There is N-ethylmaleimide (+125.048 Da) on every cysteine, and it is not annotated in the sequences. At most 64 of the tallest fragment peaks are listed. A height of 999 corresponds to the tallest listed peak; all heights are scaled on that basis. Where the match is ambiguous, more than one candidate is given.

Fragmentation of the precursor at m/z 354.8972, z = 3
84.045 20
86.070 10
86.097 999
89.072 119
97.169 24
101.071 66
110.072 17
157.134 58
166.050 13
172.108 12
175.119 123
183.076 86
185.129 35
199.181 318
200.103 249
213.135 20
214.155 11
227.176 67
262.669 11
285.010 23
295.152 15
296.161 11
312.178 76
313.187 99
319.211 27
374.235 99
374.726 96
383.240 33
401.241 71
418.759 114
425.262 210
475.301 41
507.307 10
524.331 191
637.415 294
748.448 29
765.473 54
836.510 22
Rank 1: LLAQLVLHR (confidence 99%)
Elemental formula: C49H87N15O11; Precursor error: -1.1 ppm; Intensity explained: 88%; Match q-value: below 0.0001; Protein match: LP02352p (Dmel\CG18596, Q9VD22); Protein's organism: Drosophila melanogaster; Residues whose order the peaks leave open: none
Annotation:
| m/z | ion |
|---|---|
| 175.119 | y1 |
| 312.178 | y2 |
| 425.262 | y3 |
| 213.135 | y3^2+ |
| 524.331 | y4 |
| 262.669 | y4^2+ |
| 637.415 | y5 |
| 319.211 | y5^2+ |
| 765.473 | y6 |
| 383.240 | y6^2+ |
| 836.510 | y7 |
| 418.759 | y7^2+ |
| 475.301 | y8^2+ |
| 227.176 | b2 |
| 295.152 | y2-NH3 |
| 507.307 | y4-NH3 |
| 748.448 | y6-NH3 |
| 374.726 | y6-NH3^2+ |
| 199.181 | a2 |
| 157.134 | int. LA-CO |
| 172.108 | int. AQ-CO |
| 185.129 | int. LA |
| 200.103 | int. AQ |
| 313.187 | int. LAQ |
| 84.045 | imm. Q-NH3 |
| 86.097 | imm. L/I |
| 101.071 | imm. Q |
| 110.072 | imm. H |

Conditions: Species of origin: Drosophila melanogaster. Digest: trypsin. How were the spectra acquired? On Q Exactive Plus, using HCD.